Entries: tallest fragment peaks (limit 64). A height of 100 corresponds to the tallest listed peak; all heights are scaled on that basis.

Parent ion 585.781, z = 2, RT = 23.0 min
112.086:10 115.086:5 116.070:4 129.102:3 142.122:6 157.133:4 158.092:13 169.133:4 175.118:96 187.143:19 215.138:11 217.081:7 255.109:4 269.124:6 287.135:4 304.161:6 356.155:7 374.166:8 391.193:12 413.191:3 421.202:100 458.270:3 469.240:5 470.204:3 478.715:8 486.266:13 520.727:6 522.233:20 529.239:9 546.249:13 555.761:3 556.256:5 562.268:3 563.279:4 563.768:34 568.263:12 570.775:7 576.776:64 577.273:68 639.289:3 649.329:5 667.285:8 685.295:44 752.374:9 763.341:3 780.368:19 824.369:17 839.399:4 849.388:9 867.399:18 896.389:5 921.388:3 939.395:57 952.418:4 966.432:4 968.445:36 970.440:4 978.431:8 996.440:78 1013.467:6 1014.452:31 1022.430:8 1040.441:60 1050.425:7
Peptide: LTDRYMSER
Estimated confidence: 0.99
Competing matches: none
Modified residues: none | Theoretical neutral mass: 1169.5499 Da | Intensity explained: 81% | Bond coverage: 8 of 8 | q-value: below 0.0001 | Protein match: ATPase AAA-2 domain protein (Fjoh_2583, A5FGR7)
Fragment ions: 175.118: y1 +R, 304.161: y2 +E, 391.193: y3 +S, 522.233: y4 +M, 685.295: y5 +Y, 421.202: y6++ +R, 478.715: y7++ +D, 529.239: y8++ +T, 215.138: b2 +LT, 486.266: b4 +DR, 649.329: b5 +Y, 780.368: b6 +M, 867.399: b7 +S, 996.440: b8 +E, 158.092: y1-NH3, 287.135: y2-NH3, 374.166: y3-NH3, 667.285: y5-H2O, 824.369: y6-NH3, 939.395: y7-NH3, 470.204: y7-NH3++, 1040.441: y8-NH3, 520.727: y8-NH3++, 469.240: b4-NH3, 763.341: b6-NH3, 849.388: b7-H2O, 978.431: b8-H2O, 187.143: a2, 458.270: a4, 752.374: a6, 968.445: a8, 576.776: parent-H2O++, 577.273: parent-NH3++, 217.081: internal-TD, 112.086: R-NH3 immonium

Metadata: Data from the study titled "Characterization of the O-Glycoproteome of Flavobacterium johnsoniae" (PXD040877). Organism(s): Flavobacterium johnsoniae UW101. Sample details: strain: UW101; extract: SDS-PAGE gel bands, trypsin digest. Digestion was done with trypsin. The instrument in this experiment was Orbitrap Fusion Lumos.